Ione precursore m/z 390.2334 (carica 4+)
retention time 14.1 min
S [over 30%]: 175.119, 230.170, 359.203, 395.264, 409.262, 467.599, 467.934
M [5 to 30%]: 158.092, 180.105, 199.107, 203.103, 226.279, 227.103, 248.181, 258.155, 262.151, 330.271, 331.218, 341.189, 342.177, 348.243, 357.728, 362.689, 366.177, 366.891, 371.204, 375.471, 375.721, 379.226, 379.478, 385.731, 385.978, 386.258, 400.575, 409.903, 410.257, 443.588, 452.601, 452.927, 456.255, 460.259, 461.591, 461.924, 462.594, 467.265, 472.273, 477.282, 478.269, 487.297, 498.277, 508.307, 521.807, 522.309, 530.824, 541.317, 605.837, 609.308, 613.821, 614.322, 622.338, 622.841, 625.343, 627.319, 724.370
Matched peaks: 175.119 is y1 +R | 262.151 is y2 +S | 359.203 is y3 +P | 180.105 is y3 2+ | 258.155 is y4 2+ +R | 371.204 is y6 2+ +PE | 366.891 is y7 3+ +K(tmt) | 409.903 is y8 3+ +E | 331.218 is b1 +(tmt)-T | 460.259 is b2 +E | 409.262 is b3 2+ +K(tmt) | 522.309 is b5 2+ +PE | 400.575 is b6 3+ +R | 158.092 is y1-NH3 | 341.189 is y3-H2O | 342.177 is y3-NH3 | 498.277 is y4-NH3 | 627.319 is y5-NH3 | 724.370 is y6-NH3 | 362.689 is y6-NH3 2+ | 541.317 is y7-NH3 2+ | 605.837 is y8-NH3 2+ | 385.731 is parent-H2O 4+ | 385.978 is parent-NH3 4+ | 199.107 is int. PE-CO | 227.103 is int. PE | 230.170 is intact tag
ID: (tmt)-TEK(tmt)PERPSR - 99%
Modifications: a TMT 6/10/11-plex tag on the N-terminus and a TMT 6/10/11-plex tag on K3; Error: +0.3 ppm; Share of listed intensity explained: 48%; Cleavages seen: 7 of 8; Protein's organism: Homo sapiens; Measured neutral mass: 1556.904 Da; Order not fixed by the main ion series: P4-E5

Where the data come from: Organism: Homo sapiens. Sample details: strain: SaOS-2; material: osteosarcoma cells; tmt mix: MST4 overexpression and empty vector control, three replicates each. For digestion, trypsin was used. Spectra from Orbitrap Fusion, fragmentation method HCD.